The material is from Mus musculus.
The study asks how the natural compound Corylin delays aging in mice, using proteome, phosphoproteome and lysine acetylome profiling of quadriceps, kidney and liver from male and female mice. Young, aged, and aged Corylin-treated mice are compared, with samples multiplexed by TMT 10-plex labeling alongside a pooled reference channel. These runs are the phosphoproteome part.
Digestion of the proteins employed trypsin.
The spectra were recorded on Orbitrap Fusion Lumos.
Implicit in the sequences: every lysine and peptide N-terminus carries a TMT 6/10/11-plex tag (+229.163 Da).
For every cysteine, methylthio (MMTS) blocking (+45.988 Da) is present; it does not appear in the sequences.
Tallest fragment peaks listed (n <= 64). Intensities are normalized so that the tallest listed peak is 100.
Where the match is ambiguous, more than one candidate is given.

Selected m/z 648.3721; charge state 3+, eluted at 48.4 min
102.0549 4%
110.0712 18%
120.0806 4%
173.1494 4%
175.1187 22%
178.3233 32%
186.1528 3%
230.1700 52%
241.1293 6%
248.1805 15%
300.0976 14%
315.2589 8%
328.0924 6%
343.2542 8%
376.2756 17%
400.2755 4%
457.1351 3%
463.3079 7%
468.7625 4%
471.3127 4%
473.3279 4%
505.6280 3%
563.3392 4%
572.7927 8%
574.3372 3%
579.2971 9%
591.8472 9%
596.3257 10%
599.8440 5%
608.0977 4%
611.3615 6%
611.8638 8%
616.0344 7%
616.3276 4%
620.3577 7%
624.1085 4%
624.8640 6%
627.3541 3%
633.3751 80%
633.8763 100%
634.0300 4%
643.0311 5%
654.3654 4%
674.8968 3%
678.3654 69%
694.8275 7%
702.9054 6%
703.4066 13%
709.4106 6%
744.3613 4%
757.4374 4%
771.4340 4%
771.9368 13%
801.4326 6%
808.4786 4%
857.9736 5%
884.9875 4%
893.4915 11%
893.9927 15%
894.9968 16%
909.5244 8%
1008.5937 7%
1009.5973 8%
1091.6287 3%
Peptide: LGYDTRVTVLGHVQR
How sure: 99%
Alternative assignments: -
Formula: C83[13C]4H144N25[15N]O24; Calculated monoisotopic mass: 1942.0951 Da; Matched intensity: 58%; Backbone bonds with an ion: 12 of 14; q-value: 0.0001; Protein: ATP-dependent 6-phosphofructokinase, muscle type (Pfkm, P47857); Protein's organism: Mus musculus; Residues whose order the peaks leave open: T5-R6, V13-Q14
Fragment matches: 110.0712 = immonium H | 175.1187 = y1 | 230.1700 = whole tag | 315.2589 = a1 | 343.2542 = b1 | 400.2755 = b2 | 563.3392 = b3 | 574.3372 = y10-NH3++ | 579.2971 = y5-NH3 | 596.3257 = y5 | 624.8640 = y11-NH3++ | 633.3751 = y11++ | 633.8763 = y11++ iso1 | 678.3654 = b4 | 702.9054 = b11++ | 709.4106 = y6 | 771.4340 = b12++ | 808.4786 = y7 | 909.5244 = y8 | 1008.5937 = y9 | 1009.5973 = y9 iso1